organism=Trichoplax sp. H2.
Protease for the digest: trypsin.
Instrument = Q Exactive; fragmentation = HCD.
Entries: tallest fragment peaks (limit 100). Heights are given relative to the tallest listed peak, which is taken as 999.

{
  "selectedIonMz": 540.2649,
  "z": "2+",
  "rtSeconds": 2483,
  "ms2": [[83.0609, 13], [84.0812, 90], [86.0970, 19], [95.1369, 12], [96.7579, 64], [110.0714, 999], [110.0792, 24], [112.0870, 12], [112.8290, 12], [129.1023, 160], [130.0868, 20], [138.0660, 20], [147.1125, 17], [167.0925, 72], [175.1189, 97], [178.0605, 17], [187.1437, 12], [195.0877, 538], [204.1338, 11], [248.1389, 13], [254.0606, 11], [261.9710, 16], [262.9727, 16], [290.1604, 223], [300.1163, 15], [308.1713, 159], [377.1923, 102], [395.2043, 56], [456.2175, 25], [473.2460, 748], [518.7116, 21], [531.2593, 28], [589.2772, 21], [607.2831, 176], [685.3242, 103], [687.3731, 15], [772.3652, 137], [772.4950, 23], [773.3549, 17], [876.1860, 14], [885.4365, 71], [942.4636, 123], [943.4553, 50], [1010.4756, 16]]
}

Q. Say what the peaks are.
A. L/I immonium (86.10) | H immonium (110.07) | R-NH3 immonium (112.09) | a2 (167.09) | y1 (175.12) | b2 (195.09) | b3-H2O (290.16) | SPD internal (300.12) | b3 (308.17) | b4-H2O (377.19) | b4 (395.20) | y4-NH3 (456.22) | y4 (473.25) | parent-H2O^2+ (531.26) | b6-H2O (589.28) | b6 (607.28) | y6 (685.32) | y7 (772.37) | y8 (885.44) | y9 (942.46)

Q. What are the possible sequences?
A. HGISPDPNSR
Confidence: 0.99
Close rivals: nothing close

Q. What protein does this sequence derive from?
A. Cleft lip and palate transmembrane protein 1 (TRIADDRAFT_49806, B3RJJ1, Trichoplax adhaerens), residues 114 to 123.

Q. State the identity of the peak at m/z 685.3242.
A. m/z 685.3242 represents y6, namely the last 6 residues (PDPNSR), charge 1+.

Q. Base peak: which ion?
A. m/z 110.0714 = H immonium; the immonium ion of histidine.

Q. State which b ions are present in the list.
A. b2, b3, b4 and b6.